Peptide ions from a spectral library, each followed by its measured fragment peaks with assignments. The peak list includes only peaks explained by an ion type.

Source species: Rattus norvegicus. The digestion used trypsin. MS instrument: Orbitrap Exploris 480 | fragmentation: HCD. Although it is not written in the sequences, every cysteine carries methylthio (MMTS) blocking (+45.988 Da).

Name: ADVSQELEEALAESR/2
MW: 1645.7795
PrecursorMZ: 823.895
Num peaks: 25
175.119 13 y1
187.071 13 b2
187.107 12 int. VS
216.098 19 int. SQ
258.110 10 int. QE
262.151 31 y2
286.140 25 b3
345.138 12 int. SQE
355.161 13 b4-H2O
373.172 18 b4
391.193 21 y3
462.231 47 y4
575.315 32 y5
628.811 11 y11-H2O++
630.270 20 b6
646.353 39 y6
775.395 54 y7
904.436 89 y8
1017.521 100 y9
1072.487 10 b10
1128.546 12 y10-H2O
1146.563 80 y10
1257.593 12 y11-NH3
1274.622 34 y11
1361.654 45 y12
Confidence: 99%

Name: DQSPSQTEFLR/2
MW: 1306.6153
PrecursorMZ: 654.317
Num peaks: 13
120.081 13 immonium F
175.119 11 y1
227.066 18 b2-NH3
244.093 65 b2
331.125 17 b3
489.256 39 y8++
523.766 12 y9-H2O++
532.773 13 y9++
665.365 16 y5
793.420 10 y6
880.455 20 y7
977.506 100 y8
1064.535 57 y9
Confidence: 99%